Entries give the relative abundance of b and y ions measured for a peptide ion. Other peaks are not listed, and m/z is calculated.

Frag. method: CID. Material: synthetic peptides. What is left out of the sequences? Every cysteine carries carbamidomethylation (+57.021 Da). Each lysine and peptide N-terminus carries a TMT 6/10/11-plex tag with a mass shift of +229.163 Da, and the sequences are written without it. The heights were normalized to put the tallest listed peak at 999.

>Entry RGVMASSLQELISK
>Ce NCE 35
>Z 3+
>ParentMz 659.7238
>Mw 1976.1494
m/e | rel. int. | label
337.20 | 20 | b4++
345.24 | 80 | y4++
376.28 | 509 | y1
386.27 | 10 | b1
416.24 | 20 | b6++
459.76 | 70 | b7++
463.31 | 549 | y2
473.79 | 190 | y6++
516.30 | 110 | b8++
530.33 | 40 | y7++
542.36 | 20 | b3
573.85 | 230 | y8++
576.39 | 430 | y3
580.33 | 230 | b9++
617.37 | 40 | y9++
644.85 | 999 | b10++
652.88 | 10 | y10++
673.40 | 320 | b4
689.48 | 300 | y4
701.39 | 500 | b11++
718.41 | 70 | y11++
744.44 | 130 | b5
757.93 | 300 | b12++
801.45 | 360 | b13++
818.52 | 120 | y5
831.47 | 30 | b6
918.50 | 20 | b7
946.58 | 40 | y6
1031.59 | 50 | b8
1146.69 | 10 | y8
1159.65 | 40 | b9
1288.69 | 20 | b10
1401.77 | 10 | b11

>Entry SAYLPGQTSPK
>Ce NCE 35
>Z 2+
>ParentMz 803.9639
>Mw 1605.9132
m/e | rel. int. | label
317.20 | 50 | b1
376.28 | 50 | y1
388.24 | 110 | b2
473.33 | 320 | y2
551.30 | 539 | b3
560.36 | 90 | y3
661.41 | 100 | y4
664.39 | 779 | b4
761.44 | 20 | b5
789.47 | 30 | y5
818.46 | 20 | b6
846.49 | 60 | y6
943.54 | 999 | y7
946.52 | 60 | b7
1047.57 | 60 | b8
1056.63 | 130 | y8
1134.60 | 100 | b9
1219.69 | 60 | y9
1290.73 | 30 | y10

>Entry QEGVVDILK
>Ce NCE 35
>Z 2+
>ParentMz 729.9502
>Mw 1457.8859
m/e | rel. int. | label
358.23 | 200 | b1
359.24 | 60 | y4++
376.28 | 350 | y1
486.82 | 10 | y7++
487.27 | 430 | b2
489.36 | 230 | y2
544.29 | 160 | b3
602.44 | 999 | y3
643.36 | 390 | b4
717.47 | 250 | y4
742.43 | 170 | b5
816.54 | 300 | y5
857.46 | 999 | b6
915.61 | 70 | y6
970.54 | 210 | b7
972.63 | 420 | y7
1083.62 | 270 | b8
1101.67 | 250 | y8

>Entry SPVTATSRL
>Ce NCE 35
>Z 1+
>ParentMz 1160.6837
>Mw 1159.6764
m/e | rel. int. | label
375.24 | 10 | y3
414.26 | 10 | b2
476.28 | 30 | y4
513.32 | 230 | b3
547.32 | 60 | y5
614.37 | 230 | b4
648.37 | 70 | y6
685.41 | 380 | b5
747.44 | 20 | y7
786.46 | 290 | b6
844.49 | 250 | y8
873.49 | 200 | b7
1029.59 | 999 | b8

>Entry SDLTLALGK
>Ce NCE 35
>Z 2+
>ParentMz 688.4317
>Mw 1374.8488
m/e | rel. int. | label
317.20 | 90 | b1
376.28 | 140 | y1
432.23 | 999 | b2
433.30 | 659 | y2
545.31 | 310 | b3
546.38 | 579 | y3
617.42 | 659 | y4
646.36 | 410 | b4
730.50 | 430 | y5
759.45 | 460 | b5
830.48 | 779 | b6
831.55 | 519 | y6
943.57 | 480 | b7
944.63 | 869 | y7
1000.59 | 120 | b8
1059.66 | 160 | y8